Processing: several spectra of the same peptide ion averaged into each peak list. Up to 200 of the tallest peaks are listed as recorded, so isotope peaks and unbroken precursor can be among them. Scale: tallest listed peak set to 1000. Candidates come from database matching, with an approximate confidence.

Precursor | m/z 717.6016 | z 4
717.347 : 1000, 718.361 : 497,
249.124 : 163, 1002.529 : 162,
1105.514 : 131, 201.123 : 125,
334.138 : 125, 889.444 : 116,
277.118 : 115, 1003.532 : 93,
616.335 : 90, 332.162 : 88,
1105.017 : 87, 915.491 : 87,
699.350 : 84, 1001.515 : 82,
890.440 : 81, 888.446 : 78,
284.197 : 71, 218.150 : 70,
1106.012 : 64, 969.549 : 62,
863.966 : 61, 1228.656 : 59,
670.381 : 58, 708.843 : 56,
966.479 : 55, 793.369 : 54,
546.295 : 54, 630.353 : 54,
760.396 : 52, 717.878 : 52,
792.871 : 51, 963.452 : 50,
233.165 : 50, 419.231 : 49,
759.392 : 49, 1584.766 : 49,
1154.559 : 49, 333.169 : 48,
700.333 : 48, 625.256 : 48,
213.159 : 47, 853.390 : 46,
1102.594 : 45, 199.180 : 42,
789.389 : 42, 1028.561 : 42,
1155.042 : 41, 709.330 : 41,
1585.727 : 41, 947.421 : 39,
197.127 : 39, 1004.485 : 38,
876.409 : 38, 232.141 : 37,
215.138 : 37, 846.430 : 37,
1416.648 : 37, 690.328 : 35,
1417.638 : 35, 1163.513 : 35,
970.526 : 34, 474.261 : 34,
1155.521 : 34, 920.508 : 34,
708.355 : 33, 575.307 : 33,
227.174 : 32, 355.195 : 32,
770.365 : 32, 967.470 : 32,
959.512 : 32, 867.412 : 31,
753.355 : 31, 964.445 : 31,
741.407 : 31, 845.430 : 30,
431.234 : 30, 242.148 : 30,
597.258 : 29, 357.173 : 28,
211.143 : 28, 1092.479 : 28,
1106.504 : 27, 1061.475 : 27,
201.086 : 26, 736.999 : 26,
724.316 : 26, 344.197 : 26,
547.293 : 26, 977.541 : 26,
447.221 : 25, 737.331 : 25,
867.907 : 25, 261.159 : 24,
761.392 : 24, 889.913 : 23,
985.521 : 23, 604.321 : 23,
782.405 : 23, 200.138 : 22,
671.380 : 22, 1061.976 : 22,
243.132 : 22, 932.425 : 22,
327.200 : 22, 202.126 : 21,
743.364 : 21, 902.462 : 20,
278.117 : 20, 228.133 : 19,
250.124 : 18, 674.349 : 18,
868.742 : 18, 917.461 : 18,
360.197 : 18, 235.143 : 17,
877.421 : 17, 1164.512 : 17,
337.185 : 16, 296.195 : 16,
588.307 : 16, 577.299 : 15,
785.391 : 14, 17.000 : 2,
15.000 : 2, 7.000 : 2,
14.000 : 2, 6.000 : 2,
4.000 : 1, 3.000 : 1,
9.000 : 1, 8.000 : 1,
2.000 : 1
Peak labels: y2 at 218.150, y5 at 575.307, y6 at 690.328, y7 at 876.409, y8 at 963.452, y9 at 1092.479, y10 at 1163.513, y13 at 1416.648, y13++ at 708.843, y15 at 1584.766, y15++ at 792.871, y17++ at 889.913, y18++ at 947.421, y20++ at 1061.475, y21++ at 1105.017, y21+++ at 736.999, y22++ at 1154.559, y24+++ at 845.430, b2 at 277.118, b3 at 334.138, b4 at 447.221, b18++ at 888.446, y2-H2O at 200.138, y2-NH3 at 201.123, y13-NH3++ at 700.333, a2 at 249.124, a4 at 419.231, GVA internal at 228.133, GLL internal at 284.197, GVAE internal at 357.173, y2-NH3 13C at 202.126, a2 13C at 250.124, b2 13C at 278.117, y21+++ 13C at 737.331, y15++ 13C at 793.369, y7 13C at 877.421, y8 13C at 964.445, y20++ 13C at 1061.976, y21++ 13C at 1105.514, y21++ 13C2 at 1106.012, y21++ 13C3 at 1106.504, y22++ 13C at 1155.042, y10 13C at 1164.512, y13 13C at 1417.638
Leading candidate: FEGLLVSDLDGHPAPGVAESWDNKDAK
Confidence in the match: very strong
Calculated monoisotopic mass: 2866.3774 Da | Explained intensity: 31% | Bonds covered: 17 of 26 | Protein: Periplasmic oligopeptide-binding protein OppA (oppA, P23843) | Location: 70-96 | Taxon: Escherichia coli

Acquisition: The origin of the sample is Escherichia coli. Peptide fragmentation: HCD.